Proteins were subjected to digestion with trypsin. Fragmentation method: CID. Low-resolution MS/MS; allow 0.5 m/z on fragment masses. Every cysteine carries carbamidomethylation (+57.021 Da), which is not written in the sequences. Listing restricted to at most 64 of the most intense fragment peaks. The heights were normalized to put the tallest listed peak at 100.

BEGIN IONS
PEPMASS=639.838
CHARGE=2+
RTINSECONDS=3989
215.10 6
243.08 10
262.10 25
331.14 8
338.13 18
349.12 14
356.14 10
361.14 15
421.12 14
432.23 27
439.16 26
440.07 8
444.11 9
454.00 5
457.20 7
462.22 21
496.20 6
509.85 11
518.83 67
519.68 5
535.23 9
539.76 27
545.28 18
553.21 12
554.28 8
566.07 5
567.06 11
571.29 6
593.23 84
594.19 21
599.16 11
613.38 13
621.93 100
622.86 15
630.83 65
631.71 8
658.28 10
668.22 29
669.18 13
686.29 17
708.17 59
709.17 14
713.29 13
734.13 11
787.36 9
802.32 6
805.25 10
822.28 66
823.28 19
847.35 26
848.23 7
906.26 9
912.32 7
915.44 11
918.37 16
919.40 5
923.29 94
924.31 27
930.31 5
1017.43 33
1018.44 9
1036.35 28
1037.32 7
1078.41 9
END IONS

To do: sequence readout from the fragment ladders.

The neutral mass of the precursor (m/z 639.838, 2+) is 1277.661 Da.

From the C-terminus, the y series, with water plus one proton (19.018) as its origin:
y2 262.10: +243.08 = a gap, perhaps D + K/Q, or E + N, or G + W, or R + S
y3 361.14: +99.04 = V
y4 432.23: +71.09 = A
y5 545.28: +113.05 = L/I
y6 658.28: +113.00 = L/I
y7 787.36: +129.08 = E
y8 915.44: +128.08 = K/Q
y9 1078.41: +162.97 = Y
MH+ - last y ion: 200.26 = a gap, perhaps A + E, or L/I + S, or T + V

b ions in order from the N-terminus, measured from a proton (1.007):
b ion 734.13: +733.12 = unidentified residues
b ion 847.35: +113.22 = L/I
b ion 918.37: +71.02 = A
b ion 1017.43: +99.06 = V
Remainder from the last b ion to MH+ minus water: 243.23 = a gap, perhaps D + K/Q, or E + N, or G + W, or R + S

The steps fix <gap 200.26>Y(K/Q)ELLAV<gap 243.08>, where a mass stands for residues that they leave open. L stands for leucine or isoleucine, which have the same mass.

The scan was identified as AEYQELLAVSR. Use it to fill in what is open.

200.26 = AE (calculated 200.080)
243.08 = SR (calculated 243.133)
Total: 1277.662 Da calculated, 1277.661 Da from the precursor.

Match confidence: secure, 99%
Assigned peaks: 262.10 is y2 | 361.14 is y3 | 432.23 is y4 | 545.28 is y5 | 658.28 is y6 | 787.36 is y7 | 915.44 is y8 | 1078.41 is y9 | 539.76 is y9++ | 734.13 is b6 | 847.35 is b7 | 918.37 is b8 | 1017.43 is b9 | 593.23 is a5 | 630.83 is prec-H2O++ | 848.23 is b7 isotope | 919.40 is b8 isotope | 1018.44 is b9 isotope